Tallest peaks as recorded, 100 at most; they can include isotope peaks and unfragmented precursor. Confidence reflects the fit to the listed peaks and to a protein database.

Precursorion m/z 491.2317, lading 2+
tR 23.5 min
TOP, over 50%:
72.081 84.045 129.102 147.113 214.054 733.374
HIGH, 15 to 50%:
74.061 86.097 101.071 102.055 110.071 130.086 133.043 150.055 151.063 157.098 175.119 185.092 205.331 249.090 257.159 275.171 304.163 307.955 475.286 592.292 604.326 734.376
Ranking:
1. TM(ox)EESLQK	99%
Chemical formula: C39H68N10O17S; Precursor error: +0.4 ppm; Bond coverage: 5 of 7; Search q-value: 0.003
Matched peaks:
a(1): 74.061
immonium E-H2O: 84.045
immonium L/I: 86.097
immonium Q: 101.071
immonium E: 102.055
y(1)-H2O: 129.102
y(1)-NH3: 130.086
y(1): 147.113
b(2)-CH4SO: 185.092
b(2): 249.090
y(2)-H2O: 257.159
y(2): 275.171
y(4): 475.286
y(5): 604.326
y(6): 733.374
y(6) isotope: 734.376

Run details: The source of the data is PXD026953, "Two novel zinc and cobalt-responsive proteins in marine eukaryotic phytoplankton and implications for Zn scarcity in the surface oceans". Experimental condition: organism: Thalassiosira pseudonana; strain: CCMP1335; material: whole cells; treatment: zinc added (no cobalt); time: log phase; medium: EDTA-buffered trace metal seawater medium. Peptides were generated by digestion with trypsin. The spectra were recorded on Q Exactive.